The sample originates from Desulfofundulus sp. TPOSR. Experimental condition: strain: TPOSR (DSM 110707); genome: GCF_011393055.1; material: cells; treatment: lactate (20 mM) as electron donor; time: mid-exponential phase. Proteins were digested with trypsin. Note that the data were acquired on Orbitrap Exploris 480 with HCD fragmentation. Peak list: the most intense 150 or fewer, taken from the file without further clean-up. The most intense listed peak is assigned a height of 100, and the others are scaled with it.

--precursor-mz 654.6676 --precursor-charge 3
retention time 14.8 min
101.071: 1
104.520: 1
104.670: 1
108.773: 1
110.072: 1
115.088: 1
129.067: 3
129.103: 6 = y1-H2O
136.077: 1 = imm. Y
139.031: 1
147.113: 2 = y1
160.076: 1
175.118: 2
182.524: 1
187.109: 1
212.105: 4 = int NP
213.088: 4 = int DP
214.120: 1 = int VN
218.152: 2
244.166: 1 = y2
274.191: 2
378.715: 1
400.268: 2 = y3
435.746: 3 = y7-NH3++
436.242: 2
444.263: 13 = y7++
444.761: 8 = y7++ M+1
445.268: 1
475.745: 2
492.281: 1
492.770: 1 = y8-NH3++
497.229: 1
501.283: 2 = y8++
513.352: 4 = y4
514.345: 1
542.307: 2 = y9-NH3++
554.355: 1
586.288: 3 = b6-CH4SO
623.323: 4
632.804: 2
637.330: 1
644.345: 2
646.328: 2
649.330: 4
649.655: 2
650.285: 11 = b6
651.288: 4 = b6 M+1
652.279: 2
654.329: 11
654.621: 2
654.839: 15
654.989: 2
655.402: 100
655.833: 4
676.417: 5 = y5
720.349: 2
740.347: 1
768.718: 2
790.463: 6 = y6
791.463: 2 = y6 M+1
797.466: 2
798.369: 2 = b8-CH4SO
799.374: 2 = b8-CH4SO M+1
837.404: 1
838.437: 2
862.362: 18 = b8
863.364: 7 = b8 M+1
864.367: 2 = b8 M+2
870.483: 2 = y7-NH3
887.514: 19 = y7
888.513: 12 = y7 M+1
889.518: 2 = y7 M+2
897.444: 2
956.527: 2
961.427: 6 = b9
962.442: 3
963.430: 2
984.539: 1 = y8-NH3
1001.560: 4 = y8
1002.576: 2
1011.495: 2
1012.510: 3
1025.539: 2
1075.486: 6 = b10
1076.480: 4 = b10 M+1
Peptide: KGM(+15.99)TTDPDVNPNYIRPK
Assignment confidence: 99%
Mods: oxidation on M3 | Formula: C84H136N24O28S | Calculated mass: 1960.9677 Da | Intensity explained: 45% | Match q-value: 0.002 | Specificity: one end was not made by the enzyme